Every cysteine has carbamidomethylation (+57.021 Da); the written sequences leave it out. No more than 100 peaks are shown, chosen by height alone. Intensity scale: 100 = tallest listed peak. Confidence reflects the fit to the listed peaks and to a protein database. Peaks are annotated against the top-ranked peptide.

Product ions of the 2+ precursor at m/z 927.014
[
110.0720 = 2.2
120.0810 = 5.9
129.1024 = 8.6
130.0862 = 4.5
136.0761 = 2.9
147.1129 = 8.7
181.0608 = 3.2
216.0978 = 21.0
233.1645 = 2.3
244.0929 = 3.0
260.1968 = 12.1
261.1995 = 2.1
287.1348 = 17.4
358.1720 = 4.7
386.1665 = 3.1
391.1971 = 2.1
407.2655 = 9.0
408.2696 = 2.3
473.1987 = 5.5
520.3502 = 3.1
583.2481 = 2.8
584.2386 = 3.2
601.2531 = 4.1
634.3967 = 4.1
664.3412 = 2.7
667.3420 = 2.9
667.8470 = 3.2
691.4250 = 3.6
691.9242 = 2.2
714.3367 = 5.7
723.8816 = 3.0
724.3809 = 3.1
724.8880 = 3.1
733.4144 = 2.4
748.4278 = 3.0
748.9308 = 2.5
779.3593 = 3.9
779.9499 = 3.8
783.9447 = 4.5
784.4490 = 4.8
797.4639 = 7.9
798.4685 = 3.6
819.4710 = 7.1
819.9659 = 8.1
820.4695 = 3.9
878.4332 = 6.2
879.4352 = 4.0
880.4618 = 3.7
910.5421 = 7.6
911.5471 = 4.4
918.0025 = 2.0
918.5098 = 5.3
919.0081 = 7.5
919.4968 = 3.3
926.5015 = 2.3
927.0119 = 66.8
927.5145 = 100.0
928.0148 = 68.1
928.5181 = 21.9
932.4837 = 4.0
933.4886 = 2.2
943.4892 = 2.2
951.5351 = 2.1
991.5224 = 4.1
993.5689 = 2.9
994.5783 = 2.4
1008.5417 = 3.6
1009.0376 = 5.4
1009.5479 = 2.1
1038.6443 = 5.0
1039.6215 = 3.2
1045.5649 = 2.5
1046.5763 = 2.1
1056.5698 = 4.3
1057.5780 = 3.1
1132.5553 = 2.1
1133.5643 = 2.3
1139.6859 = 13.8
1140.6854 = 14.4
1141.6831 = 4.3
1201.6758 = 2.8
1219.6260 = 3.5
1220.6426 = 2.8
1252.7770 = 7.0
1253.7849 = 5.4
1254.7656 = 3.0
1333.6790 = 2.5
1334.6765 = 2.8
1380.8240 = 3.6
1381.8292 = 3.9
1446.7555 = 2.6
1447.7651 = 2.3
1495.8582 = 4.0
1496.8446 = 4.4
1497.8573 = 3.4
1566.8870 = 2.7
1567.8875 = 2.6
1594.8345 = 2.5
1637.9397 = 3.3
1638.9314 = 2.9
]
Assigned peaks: 147.1129: y(1) | 260.1968: y(2) | 407.2655: y(3) | 520.3502: y(4) | 634.3967: y(5) | 797.4639: y(6) | 910.5421: y(7) | 1038.6443: y(8) | 1139.6859: y(9) | 1252.7770: y(10) | 1380.8240: y(11) | 1495.8582: y(12) | 748.4278: y(12)^2 | 1566.8870: y(13) | 783.9447: y(13)^2 | 1637.9397: y(14) | 819.4710: y(14)^2 | 216.0978: b(2) | 287.1348: b(3) | 358.1720: b(4) | 473.1987: b(5) | 601.2531: b(6) | 714.3367: b(7) | 943.4892: b(9) | 1056.5698: b(10) | 1219.6260: b(11) | 1333.6790: b(12) | 667.3420: b(12)^2 | 1446.7555: b(13) | 723.8816: b(13)^2 | 129.1024: y(1)-H2O | 130.0862: y(1)-NH3 | 583.2481: b(6)-H2O | 584.2386: b(6)-NH3 | 918.0025: precursor-H2O^2 | 918.5098: precursor-NH3^2 | 927.0119: precursor^2 | 244.0929: internal DQ | 386.1665: internal QAAD | 391.1971: internal LYN | 120.0810: immonium F | 136.0761: immonium Y | 261.1995: y(2) iso1 | 408.2696: y(3) iso1 | 667.8470: b(12)^2 iso1 | 724.3809: b(13)^2 iso1 | 724.8880: b(13)^2 iso2 | 748.9308: y(12)^2 iso1 | 784.4490: y(13)^2 iso1 | 798.4685: y(6) iso1 | 819.9659: y(14)^2 iso1 | 820.4695: y(14)^2 iso2 | 911.5471: y(7) iso1 | 919.0081: precursor-NH3^2 iso1 | 927.5145: precursor^2 iso1 | 928.0148: precursor^2 iso2 | 928.5181: precursor^2 iso3 | 1057.5780: b(10) iso1 | 1140.6854: y(9) iso1 | 1141.6831: y(9) iso2 | 1253.7849: y(10) iso1 | 1334.6765: b(12) iso1 | 1381.8292: y(11) iso1 | 1447.7651: b(13) iso1 | 1567.8875: y(13) iso1 | 1638.9314: y(14) iso1
Assignment: SQAADQITKLYNLFLK (99%)
PTMs: none
Theoretical neutral mass: 1852.0094 Da
Bonds covered: 14 of 15
Taxon: Homo sapiens
Order not fixed by the main ion series: S1-Q2

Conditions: Sample: Homo sapiens. Enzymatic digestion was performed using trypsin. Which fragmentation method? HCD.